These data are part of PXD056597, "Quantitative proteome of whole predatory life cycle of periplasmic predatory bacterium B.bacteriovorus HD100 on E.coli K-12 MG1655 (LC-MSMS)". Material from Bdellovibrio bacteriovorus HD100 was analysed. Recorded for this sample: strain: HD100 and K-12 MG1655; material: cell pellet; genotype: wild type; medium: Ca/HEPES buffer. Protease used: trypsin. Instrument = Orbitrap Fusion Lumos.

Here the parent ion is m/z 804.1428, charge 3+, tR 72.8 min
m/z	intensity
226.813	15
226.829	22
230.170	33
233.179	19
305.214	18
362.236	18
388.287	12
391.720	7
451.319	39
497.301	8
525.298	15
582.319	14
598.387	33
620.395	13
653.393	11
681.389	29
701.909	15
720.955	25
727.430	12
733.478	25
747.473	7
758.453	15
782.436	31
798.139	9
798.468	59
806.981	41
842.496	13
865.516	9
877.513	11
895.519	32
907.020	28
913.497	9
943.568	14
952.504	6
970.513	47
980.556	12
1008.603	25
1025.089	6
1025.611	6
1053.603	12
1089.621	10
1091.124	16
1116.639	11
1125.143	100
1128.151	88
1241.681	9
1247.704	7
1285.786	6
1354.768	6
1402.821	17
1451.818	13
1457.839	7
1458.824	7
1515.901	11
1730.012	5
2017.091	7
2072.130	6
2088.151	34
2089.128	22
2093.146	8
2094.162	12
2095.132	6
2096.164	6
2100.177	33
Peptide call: [TMTpro]-GYGVTIIK[TMTpro]GDAEFK[TMTpro]
Confidence: secure, 99%
Mods: a TMTpro tag on the N-terminus, a TMTpro tag on K8 and a TMTpro tag on K14; Elemental formula: C93[13C]21H183N19[15N]6O30; Error: -1.0 ppm; Intensity explained: 52%; Bond coverage: 13 of 13; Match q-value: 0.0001; Source protein: Dihydrolipoyl dehydrogenase (pdhD, Q6MPR7); Residues: 105-118; Species: Bdellovibrio bacteriovorus; Residues whose order the peaks leave open: none
Peak assignments:
mz,ion
305.214,intact tag
362.236,b1
451.319,y1
497.301,a2
525.298,b2
582.319,b3
598.387,y2
653.393,a4
681.389,b4
701.909,y7++
720.955,b8++
727.430,y3
758.453,y8++
782.436,b5
798.139,p-H2O+++
798.468,y4
806.981,b10++
842.496,b11++
865.516,y10++
877.513,b6-H2O
895.519,b6
907.020,b12++
913.497,y5
943.568,y12++
952.504,y6-H2O
970.513,y6
980.556,b13++
1008.603,b7
1025.089,y13++
1402.821,y7
1515.901,y8